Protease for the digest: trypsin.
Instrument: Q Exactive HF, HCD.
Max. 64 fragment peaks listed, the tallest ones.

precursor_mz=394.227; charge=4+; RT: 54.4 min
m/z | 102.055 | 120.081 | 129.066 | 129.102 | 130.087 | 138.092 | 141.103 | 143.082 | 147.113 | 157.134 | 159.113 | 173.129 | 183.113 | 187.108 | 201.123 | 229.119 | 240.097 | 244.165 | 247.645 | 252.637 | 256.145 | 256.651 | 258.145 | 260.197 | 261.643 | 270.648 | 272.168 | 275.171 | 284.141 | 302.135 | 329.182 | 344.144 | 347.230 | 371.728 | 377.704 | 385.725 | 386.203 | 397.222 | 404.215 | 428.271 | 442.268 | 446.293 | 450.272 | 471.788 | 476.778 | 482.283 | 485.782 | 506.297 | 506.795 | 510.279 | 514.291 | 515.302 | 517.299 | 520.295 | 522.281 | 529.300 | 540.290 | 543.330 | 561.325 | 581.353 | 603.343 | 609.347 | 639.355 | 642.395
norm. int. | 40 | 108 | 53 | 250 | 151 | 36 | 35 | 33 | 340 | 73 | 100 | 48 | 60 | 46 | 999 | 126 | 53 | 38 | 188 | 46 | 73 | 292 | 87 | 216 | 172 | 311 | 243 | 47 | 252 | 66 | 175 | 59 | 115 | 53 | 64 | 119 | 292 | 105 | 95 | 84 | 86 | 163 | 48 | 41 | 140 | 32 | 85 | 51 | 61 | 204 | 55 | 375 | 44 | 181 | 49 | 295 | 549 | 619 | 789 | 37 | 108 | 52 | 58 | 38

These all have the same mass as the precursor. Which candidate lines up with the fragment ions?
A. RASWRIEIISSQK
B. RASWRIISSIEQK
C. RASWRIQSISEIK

The answer is B. Matched fragment ions of the b and y series: 6 for A, 10 for B and 4 for C.

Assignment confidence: 0.99
Ion assignments: 147.113: y1 | 275.171: y2 | 138.092: y2^2 | 404.215: y3 | 517.299: y4 | 329.182: b5^2 | 385.725: b6^2 | 442.268: b7^2 | 485.782: b8^2 | 529.300: b9^2 | 129.102: y1-H2O | 130.087: y1-NH3 | 258.145: y2-NH3 | 386.203: y3-H2O | 639.355: b5-H2O | 476.778: b8-H2O^2 | 520.295: b9-H2O^2 | 102.055: imm E